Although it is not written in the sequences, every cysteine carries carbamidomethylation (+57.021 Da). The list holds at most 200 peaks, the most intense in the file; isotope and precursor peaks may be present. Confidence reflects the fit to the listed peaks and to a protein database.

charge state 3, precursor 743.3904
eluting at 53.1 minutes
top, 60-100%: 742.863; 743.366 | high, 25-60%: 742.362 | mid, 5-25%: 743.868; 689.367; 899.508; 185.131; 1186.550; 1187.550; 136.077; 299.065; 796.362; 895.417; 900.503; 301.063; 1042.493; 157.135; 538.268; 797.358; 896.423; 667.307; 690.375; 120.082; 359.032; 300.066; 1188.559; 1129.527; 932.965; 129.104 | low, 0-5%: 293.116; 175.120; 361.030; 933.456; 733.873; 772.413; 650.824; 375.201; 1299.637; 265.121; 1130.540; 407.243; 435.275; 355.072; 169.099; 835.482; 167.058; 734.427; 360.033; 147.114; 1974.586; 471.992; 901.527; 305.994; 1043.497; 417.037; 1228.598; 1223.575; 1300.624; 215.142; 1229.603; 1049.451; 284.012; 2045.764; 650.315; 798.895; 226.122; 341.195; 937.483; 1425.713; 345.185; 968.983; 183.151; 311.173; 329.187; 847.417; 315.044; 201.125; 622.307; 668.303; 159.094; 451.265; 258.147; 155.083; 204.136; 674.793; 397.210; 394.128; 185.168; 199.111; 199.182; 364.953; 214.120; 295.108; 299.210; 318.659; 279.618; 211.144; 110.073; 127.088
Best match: [Acetyl]-DKRFRLALGSFVEEYNNK
Chance of being right: 0.99
Other contenders: none
Monoisotopic mass: 2227.1386 Da
Mass error: +4.8 ppm
Protein: DDB1- and CUL4-associated factor 7 (DCAF7, P61962)
Location: 29-46
Matched peaks: 120.082 imm F | 129.104 y1-H2O | 136.077 imm Y | 147.114 y1 | 258.147 a2 | 329.187 ALGS internal | 375.201 y3 | 538.268 y4 | 650.315 y11(2+) | 667.307 y5 | 733.873 y13-NH3(2+) | 796.362 y6 | 895.417 y7 | 896.423 y7 13C | 1042.493 y8 | 1043.497 y8 13C | 1129.527 y9 | 1130.540 y9 13C | 1186.550 y10 | 1187.550 y10 13C | 1188.559 y10 13C2 | 1299.637 y11

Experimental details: Derived from Homo sapiens. Fragmentation by HCD.